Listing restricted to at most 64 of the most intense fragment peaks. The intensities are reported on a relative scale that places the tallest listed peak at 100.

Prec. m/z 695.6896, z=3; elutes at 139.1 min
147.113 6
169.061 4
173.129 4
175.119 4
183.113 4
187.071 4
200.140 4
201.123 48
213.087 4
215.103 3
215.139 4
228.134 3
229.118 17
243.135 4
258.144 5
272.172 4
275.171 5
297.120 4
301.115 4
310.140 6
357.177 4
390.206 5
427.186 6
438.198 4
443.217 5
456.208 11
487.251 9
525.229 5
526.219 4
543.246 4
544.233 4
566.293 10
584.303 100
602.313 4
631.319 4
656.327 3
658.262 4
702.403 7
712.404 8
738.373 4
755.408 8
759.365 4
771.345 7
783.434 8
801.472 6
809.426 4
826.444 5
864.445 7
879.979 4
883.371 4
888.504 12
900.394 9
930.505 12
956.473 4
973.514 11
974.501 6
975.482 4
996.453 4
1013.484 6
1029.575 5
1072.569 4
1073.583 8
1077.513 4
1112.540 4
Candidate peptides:
* DLEGENIEIVFAK(carb)PPDQK: firm, 99%
Formula: C92H145N23O32
Cleavages seen: 15 of 17
Annotated peaks:
147.113 6 y1
169.061 4 int. EG-H2O
173.129 4 none
175.119 4 none
183.113 4 none
187.071 4 int. EG
200.140 4 int. NI-CO
201.123 48 a2
213.087 4 int. PD
215.103 3 none
215.139 4 int. LE-CO
228.134 3 int. NI
229.118 17 b2
243.135 4 int. LE
258.144 5 y2-NH3
272.172 4 none
275.171 5 y2
297.120 4 none
301.115 4 int. GEN
310.140 6 int. PPD
357.177 4 int. ENI
390.206 5 y3
427.186 6 none
438.198 4 int. PPDQ
443.217 5 none
456.208 11 none
487.251 9 y4
525.229 5 none
526.219 4 b5-H2O
543.246 4 none
544.233 4 b5
566.293 10 y5-H2O
584.303 100 y5
602.313 4 none
631.319 4 none
656.327 3 none
658.262 4 b6
702.403 7 none
712.404 8 none
738.373 4 y6-NH3
755.408 8 y6
759.365 4 none
771.345 7 b7
783.434 8 none
801.472 6 none
809.426 4 y7-NH3
826.444 5 y7
864.445 7 y15^2
879.979 4 none
883.371 4 b8-NH3
888.504 12 none
900.394 9 b8
930.505 12 none
956.473 4 y8-NH3
973.514 11 y8
974.501 6 none
975.482 4 none
996.453 4 b9-NH3
1013.484 6 b9
1029.575 5 none
1072.569 4 y9
1073.583 8 none
1077.513 4 none
1112.540 4 b10

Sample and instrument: The sample was prepared from Homo sapiens. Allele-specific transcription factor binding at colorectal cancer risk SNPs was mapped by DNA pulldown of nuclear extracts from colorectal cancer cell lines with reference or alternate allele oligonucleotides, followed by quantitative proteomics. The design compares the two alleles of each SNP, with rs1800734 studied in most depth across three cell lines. Sample details: strain: LoVo. Peptides were produced with trypsin as the protease. Fragment ions were generated by HCD.